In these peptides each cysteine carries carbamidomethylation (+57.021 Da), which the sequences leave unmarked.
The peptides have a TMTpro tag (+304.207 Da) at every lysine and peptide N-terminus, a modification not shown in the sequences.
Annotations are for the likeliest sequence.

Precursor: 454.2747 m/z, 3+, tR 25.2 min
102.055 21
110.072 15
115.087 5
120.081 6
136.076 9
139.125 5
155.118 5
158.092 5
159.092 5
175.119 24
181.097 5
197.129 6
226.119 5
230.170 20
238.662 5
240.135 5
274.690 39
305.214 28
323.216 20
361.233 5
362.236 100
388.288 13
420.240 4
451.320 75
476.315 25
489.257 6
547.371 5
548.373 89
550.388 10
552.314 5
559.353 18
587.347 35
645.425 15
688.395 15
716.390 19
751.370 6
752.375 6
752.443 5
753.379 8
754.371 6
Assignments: 451.320 y1 +K; 548.373 y2 +P; 274.690 y2^2; 645.425 y3 +P; 323.216 y3^2; 362.236 b1 +G; 587.347 b3 +PQ; 716.390 b4 +E; 559.353 a3; 688.395 a4; 226.119 int. PQ; 102.055 imm E; 305.214 whole tag
Best match: GPQEPPK
Conf.: 98%
Mods: only the fixed ones | Molecular formula: C49[13C]14H103N11[15N]4O17 | Theoretical neutral mass: 1359.8007 Da | Error: +1.1 ppm | Share of listed intensity explained: 68% | Cleavages seen: 5 of 6 | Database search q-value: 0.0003 | Measured neutral mass: 1359.802 Da | Order taken from the database: P2-Q3

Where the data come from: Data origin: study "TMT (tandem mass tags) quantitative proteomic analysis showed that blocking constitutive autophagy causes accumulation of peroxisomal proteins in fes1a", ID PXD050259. Species of origin: Arabidopsis thaliana. Experimental condition: material: seedlings; medium: MS solid medium. enzyme=trypsin. Setup: Q Exactive HF, HCD.